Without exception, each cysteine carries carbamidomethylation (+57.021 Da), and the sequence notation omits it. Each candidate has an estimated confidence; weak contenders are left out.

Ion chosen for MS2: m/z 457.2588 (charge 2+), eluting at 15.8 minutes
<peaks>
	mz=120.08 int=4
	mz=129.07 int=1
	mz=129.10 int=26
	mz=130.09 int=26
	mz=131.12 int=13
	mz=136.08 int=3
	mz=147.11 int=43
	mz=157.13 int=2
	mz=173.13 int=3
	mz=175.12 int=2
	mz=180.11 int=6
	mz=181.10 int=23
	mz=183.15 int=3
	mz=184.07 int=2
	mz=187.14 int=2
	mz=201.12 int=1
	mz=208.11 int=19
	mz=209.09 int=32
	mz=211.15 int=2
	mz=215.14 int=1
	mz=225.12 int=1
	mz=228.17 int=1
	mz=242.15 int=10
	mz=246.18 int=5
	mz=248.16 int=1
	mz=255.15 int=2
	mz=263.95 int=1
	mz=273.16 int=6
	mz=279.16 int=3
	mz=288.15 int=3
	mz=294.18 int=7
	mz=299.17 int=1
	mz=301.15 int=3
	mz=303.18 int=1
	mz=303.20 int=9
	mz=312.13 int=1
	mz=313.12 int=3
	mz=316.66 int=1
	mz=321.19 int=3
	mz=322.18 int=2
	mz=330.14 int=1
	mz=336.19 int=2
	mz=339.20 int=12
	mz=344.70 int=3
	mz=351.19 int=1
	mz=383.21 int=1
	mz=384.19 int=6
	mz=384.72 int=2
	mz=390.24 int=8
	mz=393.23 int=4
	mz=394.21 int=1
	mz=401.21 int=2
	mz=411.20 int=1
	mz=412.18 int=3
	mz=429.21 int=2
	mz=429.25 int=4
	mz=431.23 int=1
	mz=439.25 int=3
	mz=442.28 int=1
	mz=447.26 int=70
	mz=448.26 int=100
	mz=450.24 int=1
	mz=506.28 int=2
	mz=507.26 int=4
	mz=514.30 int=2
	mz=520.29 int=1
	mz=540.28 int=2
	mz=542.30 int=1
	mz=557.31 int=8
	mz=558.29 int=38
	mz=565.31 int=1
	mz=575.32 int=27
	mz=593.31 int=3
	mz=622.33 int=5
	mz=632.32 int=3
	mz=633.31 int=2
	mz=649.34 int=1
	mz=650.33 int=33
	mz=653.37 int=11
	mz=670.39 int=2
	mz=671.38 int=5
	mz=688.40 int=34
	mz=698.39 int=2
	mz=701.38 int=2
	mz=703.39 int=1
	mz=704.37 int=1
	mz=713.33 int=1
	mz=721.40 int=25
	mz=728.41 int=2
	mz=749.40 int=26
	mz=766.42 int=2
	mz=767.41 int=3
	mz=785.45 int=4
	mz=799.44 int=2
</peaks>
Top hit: QPLQGSGVK - 0.99
PTMs: none
Theoretical neutral mass: 912.5029 Da
Precursor mass error: +0.2 ppm
Cleavages seen: 8 of 8
Protein: Histone-lysine N-methyltransferase SETD5 (SETD5, Q9C0A6)
Position in protein: 1428-1436
Precursor neutral mass: 912.503 Da
Order taken from the database: none
Annotation: 147.11 -> y1+; 246.18 -> y2+; 303.20 -> y3+; 390.24 -> y4+; 447.26 -> y5+; 575.32 -> y6+; 688.40 -> y7+; 344.70 -> y7++; 785.45 -> y8+; 393.23 -> y8++; 339.20 -> b3+; 767.41 -> b8+; 129.10 -> y1-H2O+; 130.09 -> y1-NH3+; 228.17 -> y2-H2O+; 429.25 -> y5-H2O+; 557.31 -> y6-H2O+; 558.29 -> y6-NH3+; 279.16 -> y6-H2O++; 670.39 -> y7-H2O+; 671.38 -> y7-NH3+; 336.19 -> y7-NH3++; 384.72 -> y8-NH3++; 208.11 -> b2-H2O+; 209.09 -> b2-NH3+; 321.19 -> b3-H2O+; 322.18 -> b3-NH3+; 450.24 -> b4-NH3+; 506.28 -> b5-H2O+; 507.26 -> b5-NH3+; 593.31 -> b6-H2O+; 650.33 -> b7-H2O+; 749.40 -> b8-H2O+; 448.26 -> p-H2O++; 183.15 -> internal-PL-CO; 211.15 -> internal-PL; 242.15 -> internal-LQ; 299.17 -> internal-LQG; 301.15 -> internal-GSGV; 330.14 -> internal-QGSG; 540.28 -> internal-PLQGSG

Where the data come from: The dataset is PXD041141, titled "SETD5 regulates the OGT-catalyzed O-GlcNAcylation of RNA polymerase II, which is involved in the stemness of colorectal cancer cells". Sampled organism(s): Homo sapiens. Experimental condition: strain: HEK293T; material: cells, anti-FLAG immunoprecipitate (SETD5 gel band); genotype: Flag-SETD5 and OGT overexpression; treatment: Thiamet-G (OGA inhibitor); extract: anti-FLAG immunoprecipitation, in-gel tryptic digest. For digestion, trypsin was used. The spectra come from Orbitrap Fusion Lumos, and fragmentation was by HCD.